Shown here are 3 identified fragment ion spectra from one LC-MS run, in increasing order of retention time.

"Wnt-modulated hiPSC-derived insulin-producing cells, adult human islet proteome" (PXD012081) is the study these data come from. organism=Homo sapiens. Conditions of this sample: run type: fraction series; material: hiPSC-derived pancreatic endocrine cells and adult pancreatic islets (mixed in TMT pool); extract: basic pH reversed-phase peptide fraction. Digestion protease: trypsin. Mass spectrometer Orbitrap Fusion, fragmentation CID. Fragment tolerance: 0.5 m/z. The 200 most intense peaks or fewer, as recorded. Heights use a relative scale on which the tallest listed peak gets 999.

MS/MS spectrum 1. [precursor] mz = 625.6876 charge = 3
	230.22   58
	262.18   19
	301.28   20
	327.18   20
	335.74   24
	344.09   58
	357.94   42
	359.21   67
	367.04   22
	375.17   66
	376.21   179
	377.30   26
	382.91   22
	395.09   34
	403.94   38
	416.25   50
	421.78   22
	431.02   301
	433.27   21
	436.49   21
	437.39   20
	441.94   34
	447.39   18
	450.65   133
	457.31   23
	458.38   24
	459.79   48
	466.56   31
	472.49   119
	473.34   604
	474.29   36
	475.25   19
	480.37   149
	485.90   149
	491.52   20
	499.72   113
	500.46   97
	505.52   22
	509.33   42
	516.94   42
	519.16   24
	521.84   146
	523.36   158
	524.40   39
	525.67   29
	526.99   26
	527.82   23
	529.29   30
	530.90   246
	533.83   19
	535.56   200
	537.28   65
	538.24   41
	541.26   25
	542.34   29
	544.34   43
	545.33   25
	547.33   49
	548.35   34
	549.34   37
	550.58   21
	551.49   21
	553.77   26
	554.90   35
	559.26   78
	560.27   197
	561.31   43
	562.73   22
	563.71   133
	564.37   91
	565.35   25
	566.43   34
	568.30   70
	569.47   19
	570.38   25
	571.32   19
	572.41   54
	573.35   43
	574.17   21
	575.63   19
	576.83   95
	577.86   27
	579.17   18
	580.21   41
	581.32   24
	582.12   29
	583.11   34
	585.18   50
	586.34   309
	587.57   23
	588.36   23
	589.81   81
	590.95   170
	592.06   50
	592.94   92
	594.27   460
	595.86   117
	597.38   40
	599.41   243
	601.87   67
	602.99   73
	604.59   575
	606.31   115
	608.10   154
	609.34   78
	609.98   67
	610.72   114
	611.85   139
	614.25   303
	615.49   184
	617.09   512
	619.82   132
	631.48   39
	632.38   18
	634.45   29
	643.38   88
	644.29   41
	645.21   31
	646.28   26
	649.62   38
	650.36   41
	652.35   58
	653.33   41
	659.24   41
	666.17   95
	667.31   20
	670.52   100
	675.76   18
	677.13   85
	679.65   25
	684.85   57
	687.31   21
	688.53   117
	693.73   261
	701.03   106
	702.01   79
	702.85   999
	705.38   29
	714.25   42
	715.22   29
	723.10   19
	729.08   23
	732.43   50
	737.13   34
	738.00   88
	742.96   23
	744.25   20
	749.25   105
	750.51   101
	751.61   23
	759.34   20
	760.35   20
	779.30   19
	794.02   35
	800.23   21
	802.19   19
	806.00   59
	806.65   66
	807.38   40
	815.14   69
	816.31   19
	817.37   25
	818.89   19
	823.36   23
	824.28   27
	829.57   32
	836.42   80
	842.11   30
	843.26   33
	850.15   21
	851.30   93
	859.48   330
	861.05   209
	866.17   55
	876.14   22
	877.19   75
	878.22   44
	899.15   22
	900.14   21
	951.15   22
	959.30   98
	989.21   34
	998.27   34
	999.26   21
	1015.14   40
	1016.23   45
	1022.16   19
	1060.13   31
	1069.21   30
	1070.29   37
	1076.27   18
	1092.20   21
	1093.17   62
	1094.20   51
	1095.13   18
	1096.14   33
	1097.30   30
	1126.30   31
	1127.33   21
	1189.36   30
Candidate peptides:
- [TMT6plex]-RAQEQGVAGPEFK[TMT6plex] (prob. 99%)
Modified residues: a TMT 6/10/11-plex tag on the N-terminus and a TMT 6/10/11-plex tag on K13
Calculated mass: 1874.0416 Da
Precursor mass error: -0.3 ppm
Matched intensity: 11%
Organism: Homo sapiens
Precursor neutral mass: 1874.041 Da
Peak annotations: 376.21 is y1, 377.30 is y1 iso1, 450.65 is b6++, 457.31 is b2, 499.72 is b7++, 523.36 is y2, 524.40 is y2 iso1, 535.56 is b8++, 563.71 is b9++, 619.82 is prec-H2O+++, 652.35 is y3, 677.13 is b11++, 701.03 is y11-H2O++, 749.25 is y4, 750.51 is b12++

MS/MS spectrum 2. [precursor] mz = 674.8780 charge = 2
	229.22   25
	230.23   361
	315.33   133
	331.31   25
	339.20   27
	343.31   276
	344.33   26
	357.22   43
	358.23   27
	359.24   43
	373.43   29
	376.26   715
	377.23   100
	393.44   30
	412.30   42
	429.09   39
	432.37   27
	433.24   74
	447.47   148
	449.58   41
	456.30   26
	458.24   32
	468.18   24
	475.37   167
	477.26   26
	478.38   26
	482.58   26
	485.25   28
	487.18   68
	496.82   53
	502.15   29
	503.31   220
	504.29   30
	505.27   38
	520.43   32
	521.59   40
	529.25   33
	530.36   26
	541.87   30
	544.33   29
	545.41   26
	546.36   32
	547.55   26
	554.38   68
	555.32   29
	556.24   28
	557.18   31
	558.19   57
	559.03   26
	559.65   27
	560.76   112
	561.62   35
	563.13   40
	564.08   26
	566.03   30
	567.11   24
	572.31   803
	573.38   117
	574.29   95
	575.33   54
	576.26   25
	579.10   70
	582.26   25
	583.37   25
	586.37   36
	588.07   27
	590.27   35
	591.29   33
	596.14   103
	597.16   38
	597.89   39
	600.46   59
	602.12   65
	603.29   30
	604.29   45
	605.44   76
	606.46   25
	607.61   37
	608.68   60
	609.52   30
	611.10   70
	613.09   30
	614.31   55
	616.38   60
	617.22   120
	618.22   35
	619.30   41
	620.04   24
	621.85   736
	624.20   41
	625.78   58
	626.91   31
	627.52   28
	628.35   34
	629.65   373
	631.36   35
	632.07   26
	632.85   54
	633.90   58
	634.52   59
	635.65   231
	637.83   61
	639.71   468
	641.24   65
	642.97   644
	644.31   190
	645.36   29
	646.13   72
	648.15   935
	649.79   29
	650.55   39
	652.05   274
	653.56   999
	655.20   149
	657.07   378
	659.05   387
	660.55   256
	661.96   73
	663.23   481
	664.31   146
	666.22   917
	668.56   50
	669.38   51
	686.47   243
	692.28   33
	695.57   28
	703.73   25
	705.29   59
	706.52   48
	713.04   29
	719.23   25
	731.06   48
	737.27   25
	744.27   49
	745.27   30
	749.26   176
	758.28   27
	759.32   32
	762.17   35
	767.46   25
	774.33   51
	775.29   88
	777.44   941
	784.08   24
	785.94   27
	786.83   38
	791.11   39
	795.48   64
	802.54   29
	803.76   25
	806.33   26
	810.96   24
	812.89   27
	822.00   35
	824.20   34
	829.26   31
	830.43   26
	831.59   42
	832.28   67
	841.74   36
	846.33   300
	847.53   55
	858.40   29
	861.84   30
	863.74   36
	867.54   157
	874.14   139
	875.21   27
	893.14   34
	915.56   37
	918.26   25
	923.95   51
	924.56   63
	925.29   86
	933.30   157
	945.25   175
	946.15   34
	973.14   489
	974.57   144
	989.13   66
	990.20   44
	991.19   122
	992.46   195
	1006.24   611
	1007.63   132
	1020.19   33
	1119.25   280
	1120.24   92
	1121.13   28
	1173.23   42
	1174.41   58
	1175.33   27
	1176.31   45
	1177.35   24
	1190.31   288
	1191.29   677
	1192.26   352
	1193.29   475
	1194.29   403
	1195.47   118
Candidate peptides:
- [TMT6plex]-LC[Carbamidomethyl]C[Carbamidomethyl]NPVK[TMT6plex] (prob. 99%)
Modified residues: a TMT 6/10/11-plex tag on the N-terminus, carbamidomethylation on C2, carbamidomethylation on C3 and a TMT 6/10/11-plex tag on K7
Calculated mass: 1347.7409 Da
Precursor mass error: +0.4 ppm
Matched intensity: 28%
Organism: Homo sapiens
Precursor neutral mass: 1347.741 Da
Peak annotations: 315.33 is a1, 343.31 is b1, 376.26 is y1, 377.23 is y1 iso1, 475.37 is y2, 503.31 is b2, 504.29 is b2 iso1, 572.31 is y3, 573.38 is y3 iso1, 663.23 is b3, 664.31 is b3 iso1, 666.22 is prec-H2O++, 686.47 is y4, 749.26 is a4, 777.44 is b4, 846.33 is y5, 874.14 is b5, 875.21 is b5 iso1, 1006.24 is y6

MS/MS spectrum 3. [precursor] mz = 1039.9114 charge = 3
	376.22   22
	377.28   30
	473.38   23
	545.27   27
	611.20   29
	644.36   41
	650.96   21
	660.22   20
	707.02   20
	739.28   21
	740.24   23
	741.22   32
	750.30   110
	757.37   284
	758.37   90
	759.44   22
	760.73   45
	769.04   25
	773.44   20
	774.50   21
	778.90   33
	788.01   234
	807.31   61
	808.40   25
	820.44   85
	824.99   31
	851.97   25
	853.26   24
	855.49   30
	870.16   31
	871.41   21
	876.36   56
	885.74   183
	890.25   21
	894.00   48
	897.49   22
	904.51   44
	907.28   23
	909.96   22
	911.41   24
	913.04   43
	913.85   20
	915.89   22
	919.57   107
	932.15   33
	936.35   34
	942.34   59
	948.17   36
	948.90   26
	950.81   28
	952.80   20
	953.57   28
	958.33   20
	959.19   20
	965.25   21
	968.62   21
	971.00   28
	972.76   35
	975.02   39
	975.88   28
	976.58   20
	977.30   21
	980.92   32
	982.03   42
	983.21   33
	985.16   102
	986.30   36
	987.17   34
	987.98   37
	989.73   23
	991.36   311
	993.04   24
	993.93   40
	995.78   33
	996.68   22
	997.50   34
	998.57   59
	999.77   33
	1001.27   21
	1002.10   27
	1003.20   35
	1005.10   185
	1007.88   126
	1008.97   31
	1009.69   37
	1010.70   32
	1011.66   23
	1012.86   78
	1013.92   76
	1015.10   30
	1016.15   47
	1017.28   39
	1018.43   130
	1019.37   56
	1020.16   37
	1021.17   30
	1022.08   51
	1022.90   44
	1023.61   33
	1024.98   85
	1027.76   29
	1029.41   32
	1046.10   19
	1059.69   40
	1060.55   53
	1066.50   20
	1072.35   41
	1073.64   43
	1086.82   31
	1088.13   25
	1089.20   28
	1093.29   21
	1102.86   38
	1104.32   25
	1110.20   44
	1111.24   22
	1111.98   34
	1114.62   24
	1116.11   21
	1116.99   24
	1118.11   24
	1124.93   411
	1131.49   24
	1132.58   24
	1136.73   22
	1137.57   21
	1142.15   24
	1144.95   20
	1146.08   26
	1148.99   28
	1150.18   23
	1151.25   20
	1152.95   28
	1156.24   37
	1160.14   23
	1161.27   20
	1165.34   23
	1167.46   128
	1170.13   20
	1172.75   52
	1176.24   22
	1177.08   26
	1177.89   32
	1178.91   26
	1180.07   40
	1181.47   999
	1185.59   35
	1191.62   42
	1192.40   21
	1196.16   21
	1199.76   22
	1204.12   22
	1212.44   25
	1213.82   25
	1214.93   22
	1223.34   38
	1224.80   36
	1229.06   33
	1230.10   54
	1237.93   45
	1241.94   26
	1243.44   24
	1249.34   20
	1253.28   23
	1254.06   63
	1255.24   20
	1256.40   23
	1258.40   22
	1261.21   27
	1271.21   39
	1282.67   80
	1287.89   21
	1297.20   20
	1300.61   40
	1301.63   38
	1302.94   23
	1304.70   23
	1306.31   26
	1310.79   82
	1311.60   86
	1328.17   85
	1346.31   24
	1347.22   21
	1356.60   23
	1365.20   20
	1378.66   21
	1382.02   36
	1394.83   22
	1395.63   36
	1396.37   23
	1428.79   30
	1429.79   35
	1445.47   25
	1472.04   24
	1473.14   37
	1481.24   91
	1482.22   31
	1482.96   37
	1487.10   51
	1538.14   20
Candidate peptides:
- [TMT6plex]-VSEVYPEK[TMT6plex]EELK[TMT6plex]ELPPVTSEQ (prob. 99%)
Modified residues: a TMT 6/10/11-plex tag on the N-terminus, a TMT 6/10/11-plex tag on K8 and a TMT 6/10/11-plex tag on K12
Calculated mass: 3116.7101 Da
Precursor mass error: +0.7 ppm
Matched intensity: 32%
Organism: Homo sapiens
Precursor neutral mass: 3116.712 Da
Peak annotations: 644.36 is b4, 660.22 is y6, 750.30 is b13+++, 757.37 is y7, 758.37 is y7 iso1, 788.01 is b14+++, 820.44 is b15+++, 885.74 is b17+++, 904.51 is b6, 919.57 is b18+++, 991.36 is b20+++, 1124.93 is b13++, 1181.47 is b14++, 1328.17 is b17++